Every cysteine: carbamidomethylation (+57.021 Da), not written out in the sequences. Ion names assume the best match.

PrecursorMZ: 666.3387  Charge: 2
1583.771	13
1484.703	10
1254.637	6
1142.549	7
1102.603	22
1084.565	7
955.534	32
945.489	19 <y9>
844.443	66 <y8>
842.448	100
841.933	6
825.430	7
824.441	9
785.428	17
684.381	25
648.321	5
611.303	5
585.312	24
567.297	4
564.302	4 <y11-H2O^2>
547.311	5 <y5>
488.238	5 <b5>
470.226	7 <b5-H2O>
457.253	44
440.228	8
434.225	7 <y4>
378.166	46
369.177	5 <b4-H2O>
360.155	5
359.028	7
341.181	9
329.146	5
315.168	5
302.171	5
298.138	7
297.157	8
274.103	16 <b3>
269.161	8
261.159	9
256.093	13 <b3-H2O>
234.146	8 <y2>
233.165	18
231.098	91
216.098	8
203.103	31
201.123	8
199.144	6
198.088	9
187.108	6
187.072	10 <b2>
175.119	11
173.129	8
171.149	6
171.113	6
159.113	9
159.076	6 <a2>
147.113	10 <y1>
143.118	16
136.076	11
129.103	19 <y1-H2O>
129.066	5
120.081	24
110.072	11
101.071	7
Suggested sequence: ADSLTPAELAESK (0.99)
Modifications: none; Molecular formula: C56H94N14O23; Matched intensity: 21%; Bonds covered: 8 of 12; Measured neutral mass: 1330.663 Da; Order not shown by the fragments: A1-D2, P6-E8, A10-E11

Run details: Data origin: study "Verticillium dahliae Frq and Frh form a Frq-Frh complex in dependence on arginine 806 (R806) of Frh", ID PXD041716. Sample species: Verticillium dahliae JR2. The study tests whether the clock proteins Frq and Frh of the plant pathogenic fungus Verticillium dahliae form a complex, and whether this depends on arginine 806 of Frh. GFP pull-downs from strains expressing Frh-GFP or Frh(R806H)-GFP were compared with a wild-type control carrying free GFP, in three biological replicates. Sample details: strain: JR2; material: mycelium; medium: simulated xylem medium; time: 2 days; extract: GFP pull-down eluate. Protease: trypsin. The data come from Q Exactive HF. Fragments with a clear isotope pattern were recalculated as singly charged ions.